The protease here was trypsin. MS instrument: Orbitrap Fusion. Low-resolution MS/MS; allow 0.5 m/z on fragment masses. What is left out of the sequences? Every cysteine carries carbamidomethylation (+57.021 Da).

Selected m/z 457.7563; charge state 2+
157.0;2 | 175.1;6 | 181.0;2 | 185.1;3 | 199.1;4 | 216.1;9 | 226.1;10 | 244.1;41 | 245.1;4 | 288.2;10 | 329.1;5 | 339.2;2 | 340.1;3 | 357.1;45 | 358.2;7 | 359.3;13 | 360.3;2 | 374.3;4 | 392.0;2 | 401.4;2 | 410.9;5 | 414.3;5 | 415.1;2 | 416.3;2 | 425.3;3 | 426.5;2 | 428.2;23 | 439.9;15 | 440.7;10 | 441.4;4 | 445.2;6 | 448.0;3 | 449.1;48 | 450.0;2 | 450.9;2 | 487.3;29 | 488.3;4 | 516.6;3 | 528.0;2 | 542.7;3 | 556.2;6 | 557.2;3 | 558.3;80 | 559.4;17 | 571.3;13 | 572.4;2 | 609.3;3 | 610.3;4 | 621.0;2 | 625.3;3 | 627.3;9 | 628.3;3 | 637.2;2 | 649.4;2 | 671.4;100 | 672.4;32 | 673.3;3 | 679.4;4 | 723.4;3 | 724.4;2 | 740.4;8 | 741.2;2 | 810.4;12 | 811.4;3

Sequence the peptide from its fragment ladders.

In neutral form, the 2+ precursor at m/z 457.7563 has a mass of 913.498 Da.

y ions read from the C-terminal end; the starting point is water plus a proton (19.018):
y1 175.1: +156.1 = R
y2 288.2: +113.1 = L/I
y3 359.3: +71.1 = A
y4 487.3: +128.0 = K/Q
y5 558.3: +71.0 = A
y6 671.4: +113.1 = L/I
Delta (MH+ - last y): 243.1 = a gap, perhaps D + K/Q, or E + N, or G + W, or R + S

b series, reading in from the N-terminus, initial value a proton (1.007):
b2 244.1: +243.1 = a gap, perhaps D + K/Q, or E + N, or G + W, or R + S
b3 357.1: +113.0 = L/I
b4 428.2: +71.1 = A
b5 556.2: +128.0 = K/Q
b6 627.3: +71.1 = A
b7 740.4: +113.1 = L/I
How far from the last b ion to MH+ minus water? 156.1 = R

So far the sequence reads <243.1>LA(K/Q)ALR, with masses in place of the unread parts. Mass does not tell L from I, so L stands for either.

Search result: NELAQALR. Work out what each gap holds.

The gap of 243.1 is NE, calculated 243.086.
Its calculated mass is 913.498 Da, and the precursor gives 913.498.

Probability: 99%
Peak assignments: 175.1 y1; 288.2 y2; 359.3 y3; 487.3 y4; 558.3 y5; 671.4 y6; 244.1 b2; 357.1 b3; 428.2 b4; 556.2 b5; 627.3 b6; 740.4 b7; 226.1 b2-H2O; 340.1 b3-NH3; 609.3 b6-H2O; 610.3 b6-NH3; 723.4 b7-NH3; 216.1 a2; 329.1 a3; 449.1 p-H2O++; 358.2 b3 iso1; 360.3 y3 iso1; 488.3 y4 iso1; 559.4 y5 iso1; 628.3 b6 iso1; 672.4 y6 iso1; 741.2 b7 iso1